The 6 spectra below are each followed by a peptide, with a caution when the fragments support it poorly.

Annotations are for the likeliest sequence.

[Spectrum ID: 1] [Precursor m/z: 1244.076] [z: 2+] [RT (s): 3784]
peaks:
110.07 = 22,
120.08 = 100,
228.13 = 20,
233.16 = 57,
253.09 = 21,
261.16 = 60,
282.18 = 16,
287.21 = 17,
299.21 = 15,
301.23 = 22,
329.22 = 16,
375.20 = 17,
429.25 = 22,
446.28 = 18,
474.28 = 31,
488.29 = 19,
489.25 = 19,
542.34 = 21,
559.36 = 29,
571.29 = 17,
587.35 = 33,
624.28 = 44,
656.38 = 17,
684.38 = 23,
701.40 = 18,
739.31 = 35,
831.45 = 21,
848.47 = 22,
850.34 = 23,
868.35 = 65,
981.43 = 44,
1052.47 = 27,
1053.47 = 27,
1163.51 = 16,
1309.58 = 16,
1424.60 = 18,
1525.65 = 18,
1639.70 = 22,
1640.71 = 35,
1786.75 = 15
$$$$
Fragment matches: 624.28 [y5], 739.31 [y6 +D], 868.35 [y7 +E], 981.43 [y8 +L], 1052.47 [y9 +A], 1309.58 [y11 +EQ], 1424.60 [y12 +D], 1525.65 [y13 +T], 1639.70 [y14 +N], 1786.75 [y15 +F], 261.16 [b2 +LF], 474.28 [b5 +VGG], 587.35 [b6 +L], 701.40 [b7 +N], 848.47 [b8 +F], 850.34 [y7-H2O], 1163.51 [y10-NH3], 684.38 [b7-NH3], 831.45 [b8-NH3], 233.16 [a2], 446.28 [a5], 559.36 [a6], 228.13 [internal-LN], 253.09 [internal-DH], 375.20 [internal-LNF], 489.25 [internal-LNFN], 110.07 [imm H], 120.08 [imm F], 1053.47 [y9 13C], 1640.71 [y14 13C]
ID: LFVGGLNFNTDEQALEDHFSSF 99%

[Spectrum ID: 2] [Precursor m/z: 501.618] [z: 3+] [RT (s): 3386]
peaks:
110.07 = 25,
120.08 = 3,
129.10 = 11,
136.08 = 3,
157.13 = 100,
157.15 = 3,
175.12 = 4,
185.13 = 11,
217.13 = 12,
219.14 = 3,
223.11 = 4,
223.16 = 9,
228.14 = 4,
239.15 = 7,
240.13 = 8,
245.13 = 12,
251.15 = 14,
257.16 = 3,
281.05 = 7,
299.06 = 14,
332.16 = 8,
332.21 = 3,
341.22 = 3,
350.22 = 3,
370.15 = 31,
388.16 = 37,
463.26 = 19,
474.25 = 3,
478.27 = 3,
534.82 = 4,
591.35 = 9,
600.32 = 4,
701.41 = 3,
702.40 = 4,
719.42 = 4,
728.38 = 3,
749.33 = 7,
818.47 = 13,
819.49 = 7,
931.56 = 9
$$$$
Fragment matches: 219.14 [y2 +SL], 463.26 [y4 +PF], 591.35 [y5 +K], 719.42 [y6 +Q], 818.47 [y7 +V], 931.56 [y8 +L], 534.82 [y9++ +H], 185.13 [b2 +AI], 701.41 [y6-H2O], 157.13 [a2], 217.13 [internal-PF-CO], 223.16 [internal-HL-CO], 228.14 [internal-VQ], 245.13 [internal-PF], 251.15 [internal-HL], 257.16 [internal-QK], 332.16 [internal-PFS], 341.22 [internal-LVQ], 350.22 [internal-HLV], 370.15 [internal-SYH-H2O], 388.16 [internal-SYH], 110.07 [imm H], 120.08 [imm F], 136.08 [imm Y]
ID: AISYHLVQKPFSL 99%

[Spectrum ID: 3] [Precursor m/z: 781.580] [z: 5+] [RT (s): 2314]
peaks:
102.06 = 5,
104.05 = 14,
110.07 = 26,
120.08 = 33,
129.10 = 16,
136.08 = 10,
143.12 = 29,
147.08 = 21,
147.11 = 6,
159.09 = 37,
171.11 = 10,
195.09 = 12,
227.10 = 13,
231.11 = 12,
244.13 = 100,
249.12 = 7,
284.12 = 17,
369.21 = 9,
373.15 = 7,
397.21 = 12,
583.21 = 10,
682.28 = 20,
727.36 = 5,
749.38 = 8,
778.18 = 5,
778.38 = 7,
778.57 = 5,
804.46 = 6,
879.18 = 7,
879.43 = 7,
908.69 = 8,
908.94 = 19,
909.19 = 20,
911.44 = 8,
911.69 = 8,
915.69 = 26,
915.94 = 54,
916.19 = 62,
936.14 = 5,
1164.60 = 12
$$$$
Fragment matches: 147.08 [y1 +Q], 244.13 [y2 +P], 195.09 [b2 +HG], 583.21 [b6], 682.28 [b7 +V], 227.10 [y2-NH3], 104.05 [imm M], 110.07 [imm H], 120.08 [imm F], 136.08 [imm Y], 159.09 [imm W]
ID: HGTDDGVVWMNWKGSWYSMRKMSMKIRPFFPQ as its M+1 isotope 60%

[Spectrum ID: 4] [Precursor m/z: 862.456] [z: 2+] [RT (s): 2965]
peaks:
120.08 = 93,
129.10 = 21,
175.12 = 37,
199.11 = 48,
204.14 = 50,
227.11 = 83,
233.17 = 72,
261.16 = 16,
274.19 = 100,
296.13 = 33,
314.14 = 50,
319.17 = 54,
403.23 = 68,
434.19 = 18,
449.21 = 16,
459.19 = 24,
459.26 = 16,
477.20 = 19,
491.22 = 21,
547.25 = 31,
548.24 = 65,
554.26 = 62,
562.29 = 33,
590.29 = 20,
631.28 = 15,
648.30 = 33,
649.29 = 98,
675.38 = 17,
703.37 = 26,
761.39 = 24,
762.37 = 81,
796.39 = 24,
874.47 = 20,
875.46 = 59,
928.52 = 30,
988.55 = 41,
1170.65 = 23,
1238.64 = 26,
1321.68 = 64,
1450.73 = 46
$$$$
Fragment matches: 204.14 [y2 +GK], 319.17 [y3 +D], 547.25 [y6 +GGN], 648.30 [y7 +T], 761.39 [y8 +L], 874.47 [y9 +L], 261.16 [b2 +FL], 129.10 [y1-H2O], 631.28 [y7-NH3], 233.17 [a2], 296.13 [internal-PES-H2O], 314.14 [internal-PES], 477.20 [internal-PESY], 590.29 [internal-PESYL], 703.37 [internal-PESYLL], 120.08 [imm F]
ID: FLPESYLLLTGGNDGK 90%

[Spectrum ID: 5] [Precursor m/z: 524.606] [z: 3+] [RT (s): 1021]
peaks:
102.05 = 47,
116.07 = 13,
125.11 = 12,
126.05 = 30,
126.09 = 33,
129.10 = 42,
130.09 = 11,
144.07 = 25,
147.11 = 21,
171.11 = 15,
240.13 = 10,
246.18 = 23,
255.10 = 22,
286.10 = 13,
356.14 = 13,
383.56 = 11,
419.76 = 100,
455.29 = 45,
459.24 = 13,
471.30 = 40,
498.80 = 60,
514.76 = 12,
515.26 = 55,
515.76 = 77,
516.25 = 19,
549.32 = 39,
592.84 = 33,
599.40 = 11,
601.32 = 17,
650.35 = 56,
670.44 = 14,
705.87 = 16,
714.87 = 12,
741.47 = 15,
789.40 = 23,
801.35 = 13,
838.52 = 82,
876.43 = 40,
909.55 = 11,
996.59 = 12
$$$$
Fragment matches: 471.30 [y4], 599.40 [y5 +K], 670.44 [y6 +A], 741.47 [y7 +A], 838.52 [y8 +P], 419.76 [y8++], 909.55 [y9 +A], 455.29 [y9++], 996.59 [y10 +S], 498.80 [y10++], 549.32 [y11++ +T], 592.84 [y12++ +S], 705.87 [y14-NH3++], 240.13 [internal-APA], 102.05 [imm E]
ID: (+43.01)-TENSTSAPAAKPKRA 90%

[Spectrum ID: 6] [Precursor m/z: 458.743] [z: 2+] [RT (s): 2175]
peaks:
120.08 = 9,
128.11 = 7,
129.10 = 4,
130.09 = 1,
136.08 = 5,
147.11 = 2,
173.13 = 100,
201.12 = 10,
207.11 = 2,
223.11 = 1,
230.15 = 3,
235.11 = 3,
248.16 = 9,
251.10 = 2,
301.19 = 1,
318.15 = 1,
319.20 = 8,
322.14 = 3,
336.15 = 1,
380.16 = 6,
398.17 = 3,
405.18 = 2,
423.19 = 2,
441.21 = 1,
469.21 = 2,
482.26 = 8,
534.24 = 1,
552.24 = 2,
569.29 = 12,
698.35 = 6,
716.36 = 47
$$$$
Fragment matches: 147.11 [y1 +K], 248.16 [y2 +T], 319.20 [y3 +A], 482.26 [y4 +Y], 569.29 [y5 +S], 716.36 [y6 +F], 201.12 [b2 +SI], 129.10 [y1-H2O], 130.09 [y1-NH3], 230.15 [y2-H2O], 301.19 [y3-H2O], 698.35 [y6-H2O], 173.13 [a2], 207.11 [internal-FS-CO], 223.11 [internal-SY-CO], 235.11 [internal-FS], 251.10 [internal-SY], 318.15 [internal-YAT-H2O], 322.14 [internal-SYA], 336.15 [internal-YAT], 380.16 [internal-FSY-H2O], 398.17 [internal-FSY], 423.19 [internal-SYAT], 469.21 [internal-FSYA], 120.08 [imm F], 136.08 [imm Y]
ID: SIFSYATK 99%

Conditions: The sample was sourced from Homo sapiens. Fragmented using HCD.